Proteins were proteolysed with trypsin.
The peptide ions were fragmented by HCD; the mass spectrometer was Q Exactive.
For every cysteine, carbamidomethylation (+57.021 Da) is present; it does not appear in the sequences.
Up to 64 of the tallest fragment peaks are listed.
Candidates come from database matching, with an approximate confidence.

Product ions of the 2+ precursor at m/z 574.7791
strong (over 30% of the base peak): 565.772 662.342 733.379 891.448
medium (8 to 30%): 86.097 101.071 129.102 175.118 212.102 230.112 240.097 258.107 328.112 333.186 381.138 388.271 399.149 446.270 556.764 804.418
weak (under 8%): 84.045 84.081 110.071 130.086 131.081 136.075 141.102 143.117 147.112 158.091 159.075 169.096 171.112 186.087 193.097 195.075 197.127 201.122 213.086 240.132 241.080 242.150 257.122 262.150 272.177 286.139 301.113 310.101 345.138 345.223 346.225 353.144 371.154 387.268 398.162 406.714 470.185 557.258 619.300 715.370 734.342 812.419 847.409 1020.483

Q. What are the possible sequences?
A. QESAASELASR, very high

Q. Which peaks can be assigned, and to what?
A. precursor-H2O++ (565.772), y6 (662.342), y9 (891.448), y7 (733.379), y1 (175.118), imm L/I (86.097), b4-NH3 (399.149), a1 (101.071), b2 (258.107), b3-NH3 (328.112), a2 (230.112), y4 (446.270), b2-H2O (240.097), y8 (804.418), y3 (333.186), imm E-H2O (84.045), y2 (262.150), b5-NH3 (470.185), b2-NH3 (241.080), SA internal (159.075), SA-CO internal (131.081), y1-NH3 (158.091), b4-H2O (398.162), y7-H2O (715.370), y10 (1020.483), b3 (345.138)